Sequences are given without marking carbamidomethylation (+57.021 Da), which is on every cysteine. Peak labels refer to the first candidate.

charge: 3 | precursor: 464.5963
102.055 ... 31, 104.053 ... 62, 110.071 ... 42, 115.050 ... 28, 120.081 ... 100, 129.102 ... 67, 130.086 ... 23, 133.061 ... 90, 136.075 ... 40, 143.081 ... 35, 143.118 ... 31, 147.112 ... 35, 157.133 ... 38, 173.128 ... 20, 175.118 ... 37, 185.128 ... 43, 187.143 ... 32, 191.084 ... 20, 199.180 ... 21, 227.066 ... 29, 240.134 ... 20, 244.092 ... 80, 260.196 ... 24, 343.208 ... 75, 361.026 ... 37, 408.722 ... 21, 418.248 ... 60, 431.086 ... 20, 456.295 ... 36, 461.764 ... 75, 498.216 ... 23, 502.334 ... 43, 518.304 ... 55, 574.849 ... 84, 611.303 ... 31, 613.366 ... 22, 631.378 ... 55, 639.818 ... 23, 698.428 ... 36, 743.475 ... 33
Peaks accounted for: 574.849 y9(2+) | 244.092 b2 | 461.764 y7(2+) | 343.208 y3 | 418.248 y6(2+) | 518.304 y8(2+) | 110.071 immonium H | 175.118 y1 | 698.428 y5 | 456.295 y4 | 227.066 b2-NH3
Peptide matches: {"DQLLSHK(gg)LPAR": "99%"}
PTMs: a diglycine remnant of ubiquitin on K7 | Formula: C60H102N20O18 | Calculated mass: 1390.7681 Da | Bonds covered: 8 of 10 | Source protein: E3 ubiquitin-protein ligase listerin (Ltn1, Q6A009) | Protein positions: 1357-1367 | Observed mass: 1390.767 Da | Residues the ladder does not order: D1-Q2, P9-A10

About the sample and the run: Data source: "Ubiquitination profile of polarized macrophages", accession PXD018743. Sample from Mus musculus. Sample details: material: macrophages; treatment: interleukin-4; extract: K-ε-GG ubiquitin remnant peptide enrichment. The protease used was trypsin. How were the spectra acquired? On Q Exactive, using HCD.